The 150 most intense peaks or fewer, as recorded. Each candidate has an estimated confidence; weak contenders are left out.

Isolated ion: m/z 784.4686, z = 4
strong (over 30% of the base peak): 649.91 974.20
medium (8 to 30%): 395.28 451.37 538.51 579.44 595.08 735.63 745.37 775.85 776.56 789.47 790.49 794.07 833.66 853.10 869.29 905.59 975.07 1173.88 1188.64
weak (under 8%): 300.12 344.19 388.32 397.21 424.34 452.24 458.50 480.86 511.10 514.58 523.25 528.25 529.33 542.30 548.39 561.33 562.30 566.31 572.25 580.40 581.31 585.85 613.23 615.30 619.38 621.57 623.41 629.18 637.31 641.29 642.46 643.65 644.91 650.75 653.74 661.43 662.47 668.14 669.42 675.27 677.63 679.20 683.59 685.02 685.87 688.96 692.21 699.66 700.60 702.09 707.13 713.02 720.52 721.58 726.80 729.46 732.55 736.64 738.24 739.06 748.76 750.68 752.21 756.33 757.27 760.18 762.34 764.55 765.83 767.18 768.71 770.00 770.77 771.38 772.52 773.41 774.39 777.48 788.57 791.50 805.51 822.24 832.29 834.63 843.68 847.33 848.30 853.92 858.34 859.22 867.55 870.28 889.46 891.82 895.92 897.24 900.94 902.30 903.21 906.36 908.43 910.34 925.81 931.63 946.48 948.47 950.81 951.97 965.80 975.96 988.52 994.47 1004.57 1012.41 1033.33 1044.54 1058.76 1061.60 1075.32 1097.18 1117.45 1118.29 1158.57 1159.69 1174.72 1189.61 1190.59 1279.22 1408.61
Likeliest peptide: ALDIDLDK[TMTpro]PLADSEK[TMTpro]LPIQK[TMTpro]
Estimated confidence: 0.99
Modified residues: a TMTpro tag on K8, a TMTpro tag on K15 and a TMTpro tag on K20
Molecular formula: C123[13C]21H243N27[15N]6O42
Monoisotopic mass: 3133.8420 Da
Mass error: +1.0 ppm
Intensity explained: 50%
Cleavages seen: 12 of 19
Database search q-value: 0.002
Protein match: AP-3 complex subunit delta-1 (AP3D1, O14617)
Location: 801-820
Annotation:
y1 +K[TMTpro]	451.37
y2 +Q	579.44
y4 +PI	789.47
y9++	833.66
y10++ +A	869.29
y11++ +L	925.81
y12++ +P	974.20
y12+++	649.91
y13+++ +K[TMTpro]	794.07
b5	528.25
b6 +L	641.29
b7 +D	756.33
b8 +K[TMTpro]	1188.64
b8++	595.08
b11++ +PLA	735.63
b14++ +DSE	900.94
b15+++ +K[TMTpro]	745.37
b16++ +L	1173.88
b18+++ +PI	853.10
b4-H2O or y4++	395.28
y1 isotope	452.24
b7 isotope	757.27
y4 isotope	790.49
b8 isotope	1189.61

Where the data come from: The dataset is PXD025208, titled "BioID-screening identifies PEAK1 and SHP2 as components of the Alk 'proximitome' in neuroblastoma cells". The sample is from Homo sapiens. The proteins were cleaved with trypsin. Tandem mass spectra were obtained on Orbitrap Fusion Lumos by means of CID fragmentation. Fragment masses are of low resolution, good to about 0.5 m/z.